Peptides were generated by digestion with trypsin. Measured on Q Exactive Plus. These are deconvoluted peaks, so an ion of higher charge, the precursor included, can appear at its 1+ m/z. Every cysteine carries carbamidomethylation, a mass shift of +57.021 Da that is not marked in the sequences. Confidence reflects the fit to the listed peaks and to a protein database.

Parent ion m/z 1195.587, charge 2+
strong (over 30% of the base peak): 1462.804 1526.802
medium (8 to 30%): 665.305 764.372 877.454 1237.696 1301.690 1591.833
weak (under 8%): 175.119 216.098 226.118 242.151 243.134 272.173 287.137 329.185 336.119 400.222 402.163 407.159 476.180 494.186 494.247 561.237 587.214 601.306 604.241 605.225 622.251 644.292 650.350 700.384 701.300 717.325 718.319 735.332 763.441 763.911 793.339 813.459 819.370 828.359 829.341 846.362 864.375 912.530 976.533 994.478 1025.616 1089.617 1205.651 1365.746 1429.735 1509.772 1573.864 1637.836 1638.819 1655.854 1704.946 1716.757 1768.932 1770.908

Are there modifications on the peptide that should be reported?
Yes - oxidation on M20.

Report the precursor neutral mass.
2389.159 Da, calculated as (m/z − 1.00728) × 2.

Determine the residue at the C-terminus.
Arginine, written R.

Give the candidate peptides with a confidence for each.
{"GYDASQLEPQPDLVIVGNAM[Oxidation]TR": "secure, 99%"}

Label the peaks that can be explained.
y1	175.119
SQ internal	216.098
PQ internal	226.118
QL internal	242.151
LE internal	243.134
ASQ internal	287.137
SQL internal	329.185
b3	336.119
ASQL internal	400.222
DASQ internal	402.163
b4	407.159
b5-H2O	476.180
b5	494.186
y4	494.247
y6-CH4SO	601.306
b6-H2O	604.241
b6-NH3	605.225
b6	622.251
PQPDLV internal	650.350
y6	665.305
b7-H2O	717.325
b7	735.332
y14^2	763.911
y7	764.372
y8-CH4SO	813.459
b8-H2O	846.362
b8	864.375
y8	877.454
y9-CH4SO	912.530
y9	976.533
y10-CH4SO	1025.616
y10	1089.617
y12-CH4SO	1237.696
y12	1301.690
y13-CH4SO	1365.746
y13	1429.735
y14-CH4SO	1462.804
y14-NH3	1509.772
y14	1526.802
y15-H2O	1637.836
y15-NH3	1638.819
y15	1655.854
y16	1768.932

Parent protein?
UDP-N-acetylmuramate--L-alanyl-gamma-D-glutamyl-meso-2,6-diaminoheptandioate ligase (mpl, A0A7H8U9Q1), residues 52 to 73.

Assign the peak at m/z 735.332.
m/z 735.332 is assigned as b7, that is, the first 7 residues (GYDASQL), charge 1+.

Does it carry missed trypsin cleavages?
Missed cleavages: none.